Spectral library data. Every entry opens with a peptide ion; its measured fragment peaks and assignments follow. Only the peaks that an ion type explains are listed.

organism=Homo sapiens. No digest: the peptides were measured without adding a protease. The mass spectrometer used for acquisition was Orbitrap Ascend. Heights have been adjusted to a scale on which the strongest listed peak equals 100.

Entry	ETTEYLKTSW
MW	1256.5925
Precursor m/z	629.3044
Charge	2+
M/Z	norm. int. %	Ion
136.076	24.77	Imm-Y
203.103	34.79	a2
205.097	39.79	y1
213.087	26.93	b2-H2O
231.097	35.08	b2
292.130	18.46	y2
314.135	12.54	b3-H2O
393.178	8.23	y3
394.161	14.27	int. TEY
443.179	23.38	b4-H2O
503.264	7.71	y4-H2O
505.255	17.24	y8-H2O 2+
506.299	11.04	int. YLKT
521.273	60.89	y4
606.243	18.51	b5-H2O
634.356	59.81	y5
719.324	7.74	b6-H2O
797.421	100.00	y6
926.477	10.85	y7
966.485	8.14	b8
1027.508	42.87	y8
1128.545	7.84	y9
Chance of being right: 99%

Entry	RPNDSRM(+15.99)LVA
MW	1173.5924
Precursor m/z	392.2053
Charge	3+
M/Z	norm. int. %	Ion
254.162	14.66	b2
368.200	6.07	b3
428.689	8.60	b7-NH3 2+
466.205	13.25	b4-NH3
483.234	11.61	b4
543.278	5.95	b9 2+
726.364	41.06	b6
873.401	100.00	b7
922.486	27.40	b8-CH4SO
958.490	60.66	a8
986.484	36.41	b8
Chance of being right: 99%

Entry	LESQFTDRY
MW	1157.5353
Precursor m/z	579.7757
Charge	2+
M/Z	norm. int. %	Ion
120.081	9.19	Imm-F
136.076	13.71	Imm-Y
182.081	9.67	y1
189.087	2.18	int. ES-CO
199.072	3.75	int. ES-H2O
215.139	38.45	a2
216.098	5.47	int. SQ
217.082	3.64	int. ES
243.134	22.50	b2
338.182	5.98	y2
453.206	3.67	y3
554.258	19.91	y4
701.326	40.11	y5
812.361	3.97	y6-NH3
829.385	8.39	y6
898.413	3.01	y7-H2O
916.417	100.00	y7
1027.451	2.98	y8-H2O
1045.458	19.03	y8
Chance of being right: 99%

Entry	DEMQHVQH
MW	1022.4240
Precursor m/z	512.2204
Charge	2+
M/Z	norm. int. %	Ion
110.071	15.17	Imm-H
156.076	34.25	y1
217.082	17.49	a2
245.077	19.85	b2
267.109	11.26	y2-NH3
284.135	6.88	y2
383.203	8.29	y3
390.184	14.14	y6 2+
445.700	6.57	y7-H2O 2+
454.703	8.07	y7 2+
520.263	9.78	y4
631.296	8.97	y5-NH3
641.235	8.18	b5
740.308	8.76	b6
779.360	22.74	y6
868.362	33.94	b7
1023.429	100.00	precursor
Chance of being right: 99%

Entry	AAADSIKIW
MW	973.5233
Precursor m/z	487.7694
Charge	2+
M/Z	norm. int. %	Ion
115.087	67.11	a2
143.082	47.99	b2
205.097	26.85	y1
214.119	12.28	b3
274.104	13.13	int. ADS
318.181	13.90	y2
387.187	14.42	int. ADSI
442.304	28.74	int. SIKI
446.277	46.97	y3
559.362	16.08	y4
646.393	46.87	y5
761.421	73.27	y6
770.441	17.73	b8
814.450	29.61	y7-H2O
832.458	100.00	y7
Chance of being right: 99%